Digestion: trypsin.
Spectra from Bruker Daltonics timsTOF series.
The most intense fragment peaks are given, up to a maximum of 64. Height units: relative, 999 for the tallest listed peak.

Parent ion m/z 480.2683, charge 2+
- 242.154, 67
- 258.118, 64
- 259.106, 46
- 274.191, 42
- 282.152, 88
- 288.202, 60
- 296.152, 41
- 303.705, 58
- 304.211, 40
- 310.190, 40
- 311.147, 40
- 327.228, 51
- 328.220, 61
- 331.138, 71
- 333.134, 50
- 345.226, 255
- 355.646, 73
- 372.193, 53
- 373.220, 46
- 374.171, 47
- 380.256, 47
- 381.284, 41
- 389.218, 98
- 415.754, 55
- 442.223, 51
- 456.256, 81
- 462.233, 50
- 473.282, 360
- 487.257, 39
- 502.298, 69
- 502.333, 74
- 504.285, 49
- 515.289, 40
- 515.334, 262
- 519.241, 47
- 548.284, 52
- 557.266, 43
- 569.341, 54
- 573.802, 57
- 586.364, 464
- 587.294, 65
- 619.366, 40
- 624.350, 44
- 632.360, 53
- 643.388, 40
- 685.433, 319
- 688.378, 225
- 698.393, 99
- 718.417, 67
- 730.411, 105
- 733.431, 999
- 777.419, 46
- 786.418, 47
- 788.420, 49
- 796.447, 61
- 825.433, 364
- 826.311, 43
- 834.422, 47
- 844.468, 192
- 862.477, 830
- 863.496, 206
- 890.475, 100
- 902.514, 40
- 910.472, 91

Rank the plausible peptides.
PEFLQGLR (almost certain, 99%)

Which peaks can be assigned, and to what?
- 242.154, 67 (?)
- 258.118, 64 (?)
- 259.106, 46 (?)
- 274.191, 42 (?)
- 282.152, 88 (?)
- 288.202, 60 (y2+)
- 296.152, 41 (?)
- 303.705, 58 (?)
- 304.211, 40 (?)
- 310.190, 40 (?)
- 311.147, 40 (?)
- 327.228, 51 (?)
- 328.220, 61 (?)
- 331.138, 71 (?)
- 333.134, 50 (?)
- 345.226, 255 (y3+)
- 355.646, 73 (?)
- 372.193, 53 (?)
- 373.220, 46 (?)
- 374.171, 47 (b3+)
- 380.256, 47 (?)
- 381.284, 41 (?)
- 389.218, 98 (internal FLQ)
- 415.754, 55 (?)
- 442.223, 51 (?)
- 456.256, 81 (y4-NH3+)
- 462.233, 50 (?)
- 473.282, 360 (y4+)
- 487.257, 39 (b4+)
- 502.298, 69 (?)
- 502.333, 74 (?)
- 504.285, 49 (?)
- 515.289, 40 (?)
- 515.334, 262 (?)
- 519.241, 47 (?)
- 548.284, 52 (?)
- 557.266, 43 (?)
- 569.341, 54 (y5-NH3+)
- 573.802, 57 (?)
- 586.364, 464 (y5+)
- 587.294, 65 (?)
- 619.366, 40 (?)
- 624.350, 44 (?)
- 632.360, 53 (?)
- 643.388, 40 (?)
- 685.433, 319 (?)
- 688.378, 225 (?)
- 698.393, 99 (?)
- 718.417, 67 (?)
- 730.411, 105 (?)
- 733.431, 999 (y6+)
- 777.419, 46 (?)
- 786.418, 47 (?)
- 788.420, 49 (?)
- 796.447, 61 (?)
- 825.433, 364 (?)
- 826.311, 43 (?)
- 834.422, 47 (?)
- 844.468, 192 (y7-H2O+)
- 862.477, 830 (y7+)
- 863.496, 206 (?)
- 890.475, 100 (?)
- 902.514, 40 (?)
- 910.472, 91 (?)

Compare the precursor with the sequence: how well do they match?
The calculated value is m/z 480.2691, and the resulting error is -1.6 ppm.

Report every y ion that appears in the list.
y2, y3, y4, y5, y6 and y7.

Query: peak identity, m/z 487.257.
What appears at m/z 487.257 is b4+, namely the first 4 residues (PEFL), charge 1+.